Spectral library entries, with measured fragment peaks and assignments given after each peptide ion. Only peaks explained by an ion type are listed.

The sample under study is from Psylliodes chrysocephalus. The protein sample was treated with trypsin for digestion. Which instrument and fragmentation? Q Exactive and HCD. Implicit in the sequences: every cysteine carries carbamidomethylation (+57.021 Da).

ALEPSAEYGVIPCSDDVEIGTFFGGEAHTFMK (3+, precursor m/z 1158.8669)
BEGIN PEAKS
385.171 (Intensität 21) [internal-EPSA]
460.149 (Intensität 9) [internal-PCSD]
526.270 (Intensität 9) [y4]
548.235 (Intensität 11) [internal-PSAEY]
575.176 (Intensität 21) [internal-PCSDD]
663.330 (Intensität 14) [y5]
674.245 (Intensität 10) [internal-PCSDDV]
698.341 (Intensität 9) [b7]
734.367 (Intensität 9) [y6]
861.397 (Intensität 8) [b8]
920.429 (Intensität 8) [y8]
977.450 (Intensität 27) [y9]
1017.491 (Intensität 16) [b10]
1124.520 (Intensität 25) [y10]
1130.569 (Intensität 15) [b11]
1164.012 (Intensität 15) [y21-18^2+]
1173.020 (Intensität 100) [y21^2+]
1229.545 (Intensität 22) [y22^2+]
1271.592 (Intensität 15) [y11]
1307.598 (Intensität 12) [y24^2+]
1372.640 (Intensität 10) [y12]
1389.128 (Intensität 9) [y25^2+]
1429.655 (Intensität 44) [y13]
1542.746 (Intensität 17) [y14]
1581.198 (Intensität 8) [y29^2+]
1671.778 (Intensität 14) [y15]
2344.990 (Intensität 17) [y21]
END PEAKS
Est. probability: 99%

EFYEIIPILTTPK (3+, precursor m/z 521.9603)
BEGIN PEAKS
120.081 (Intensität 17) [F immonium]
129.102 (Intensität 16) [y1-18]
130.086 (Intensität 7) [y1-17]
136.076 (Intensität 65) [Y immonium]
147.113 (Intensität 9) [y1]
183.149 (Intensität 61) [internal-IP-28]
211.144 (Intensität 37) [internal-IP]
215.139 (Intensität 9) [internal-LT]
226.154 (Intensität 8) [y2-18]
243.133 (Intensität 17) [internal-EI]
244.165 (Intensität 51) [y2]
249.123 (Intensität 14) [a2]
259.106 (Intensität 7) [b2-18]
265.117 (Intensität 8) [internal-YE-28]
277.119 (Intensität 26) [b2]
293.113 (Intensität 62) [internal-YE]
311.139 (Intensität 6) [internal-FY]
324.227 (Intensität 14) [internal-IIP]
345.216 (Intensität 13) [y3]
385.245 (Intensität 77) [y7^2+]
406.197 (Intensität 22) [internal-YEI]
422.171 (Intensität 34) [b3-18]
440.182 (Intensität 25) [b3]
446.261 (Intensität 19) [y4]
526.324 (Intensität 11) [internal-PILTT]
541.227 (Intensität 8) [a4]
551.213 (Intensität 28) [b4-18]
559.344 (Intensität 65) [y5]
569.224 (Intensität 48) [b4]
654.310 (Intensität 9) [a5]
664.297 (Intensität 9) [b5-18]
672.429 (Intensität 25) [y6]
682.306 (Intensität 19) [b5]
769.482 (Intensität 100) [y7]
END PEAKS
Est. probability: 99%

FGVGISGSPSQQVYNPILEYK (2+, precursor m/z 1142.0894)
BEGIN PEAKS
205.097 (Intensität 8) [b2]
304.165 (Intensität 8) [b3]
310.176 (Intensität 34) [y2]
327.203 (Intensität 10) [internal-GVGI]
333.193 (Intensität 9) [a4]
361.187 (Intensität 30) [b4]
421.208 (Intensität 19) [y3-18]
439.219 (Intensität 24) [y3]
446.276 (Intensität 47) [a5]
453.270 (Intensität 10) [internal-PILE]
474.273 (Intensität 15) [b5]
540.279 (Intensität 10) [internal-PSQQV]
543.292 (Intensität 7) [b6-18]
552.303 (Intensität 31) [y4]
677.359 (Intensität 11) [a8]
687.346 (Intensität 18) [b8-18]
705.356 (Intensität 14) [b8]
762.440 (Intensität 76) [y6]
789.910 (Intensität 21) [y13^2+]
876.483 (Intensität 32) [y7]
1039.544 (Intensität 36) [y8]
1133.089 (Intensität 9) [parent-18^2+]
1133.575 (Intensität 10) [parent-17^2+]
1138.613 (Intensität 21) [y9]
1244.626 (Intensität 7) [b13]
1266.676 (Intensität 17) [y10]
1481.762 (Intensität 9) [y12]
1521.736 (Intensität 9) [b15]
1578.815 (Intensität 100) [y13]
1665.844 (Intensität 14) [y14]
1722.876 (Intensität 29) [y15]
1809.908 (Intensität 49) [y16]
END PEAKS
Est. probability: 99%

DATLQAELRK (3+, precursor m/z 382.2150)
BEGIN PEAKS
84.045 (Intensität 14) [E-18 immonium]
84.081 (Intensität 17) [K-17 immonium]
86.097 (Intensität 100) [L/I immonium]
88.040 (Intensität 14) [a1]
101.072 (Intensität 20) [Q immonium]
129.102 (Intensität 32) [y1-18]
130.086 (Intensität 15) [y1-17]
147.113 (Intensität 28) [y1]
159.076 (Intensität 75) [a2]
187.071 (Intensität 23) [b2]
187.144 (Intensität 60) [internal-TL-28]
215.139 (Intensität 16) [internal-TL]
363.716 (Intensität 19) [y6-18^2+]
364.210 (Intensität 32) [y6-17^2+]
372.716 (Intensität 11) [y6^2+]
416.297 (Intensität 9) [y3]
429.264 (Intensität 15) [y7^2+]
479.785 (Intensität 15) [y8^2+]
616.381 (Intensität 41) [y5]
727.409 (Intensität 9) [y6-17]
744.438 (Intensität 26) [y6]
END PEAKS
Est. probability: 99%